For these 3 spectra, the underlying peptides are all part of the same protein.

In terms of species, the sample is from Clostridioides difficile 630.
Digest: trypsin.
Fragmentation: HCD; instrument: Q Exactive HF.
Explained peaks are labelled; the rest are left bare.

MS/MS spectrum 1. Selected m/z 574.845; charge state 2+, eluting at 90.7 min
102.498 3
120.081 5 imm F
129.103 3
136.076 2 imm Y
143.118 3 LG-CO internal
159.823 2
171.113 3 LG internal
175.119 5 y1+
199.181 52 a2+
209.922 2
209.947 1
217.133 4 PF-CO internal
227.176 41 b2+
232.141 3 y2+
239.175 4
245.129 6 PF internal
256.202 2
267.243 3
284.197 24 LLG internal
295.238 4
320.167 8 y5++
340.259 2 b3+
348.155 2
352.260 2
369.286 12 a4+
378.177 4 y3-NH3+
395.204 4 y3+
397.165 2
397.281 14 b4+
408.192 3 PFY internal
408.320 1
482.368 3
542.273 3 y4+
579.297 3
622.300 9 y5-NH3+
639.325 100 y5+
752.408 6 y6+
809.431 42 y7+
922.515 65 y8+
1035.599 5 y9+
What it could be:
- ILLGIPFYGR (99%)

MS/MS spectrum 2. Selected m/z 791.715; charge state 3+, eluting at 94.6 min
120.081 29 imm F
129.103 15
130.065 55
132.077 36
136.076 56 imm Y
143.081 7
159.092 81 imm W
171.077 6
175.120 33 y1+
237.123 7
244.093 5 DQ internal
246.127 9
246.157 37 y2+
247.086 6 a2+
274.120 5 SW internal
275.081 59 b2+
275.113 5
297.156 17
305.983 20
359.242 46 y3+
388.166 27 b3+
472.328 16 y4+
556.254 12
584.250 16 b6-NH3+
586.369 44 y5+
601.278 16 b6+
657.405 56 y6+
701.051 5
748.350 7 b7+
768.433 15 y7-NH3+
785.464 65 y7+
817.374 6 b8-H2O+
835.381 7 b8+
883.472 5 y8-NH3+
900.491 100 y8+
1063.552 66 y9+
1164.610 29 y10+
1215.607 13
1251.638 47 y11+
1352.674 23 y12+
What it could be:
- NC(cam)LGGVFSWTSTYDQANILAR (99%)

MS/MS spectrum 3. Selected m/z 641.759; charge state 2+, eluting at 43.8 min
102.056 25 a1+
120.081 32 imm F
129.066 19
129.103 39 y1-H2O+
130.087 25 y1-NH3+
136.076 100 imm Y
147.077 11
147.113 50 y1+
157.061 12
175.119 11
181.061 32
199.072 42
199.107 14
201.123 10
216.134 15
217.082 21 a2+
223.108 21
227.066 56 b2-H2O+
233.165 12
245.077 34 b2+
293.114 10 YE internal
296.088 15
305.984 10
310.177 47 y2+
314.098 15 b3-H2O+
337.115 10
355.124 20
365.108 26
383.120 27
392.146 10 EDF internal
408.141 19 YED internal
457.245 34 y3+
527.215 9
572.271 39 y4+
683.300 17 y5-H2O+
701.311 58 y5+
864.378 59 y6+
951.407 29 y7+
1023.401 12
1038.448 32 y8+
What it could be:
- EDSSYEDFYK (99%)

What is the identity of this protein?
Peroxiredoxin (cotE, Q18BV5).

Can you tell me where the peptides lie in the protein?
EDSSYEDFYK (321-330), ILLGIPFYGR (599-608), NCLGGVFSWTSTYDQANILAR (669-689).

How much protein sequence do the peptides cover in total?
41 of 712 residues covered (6%).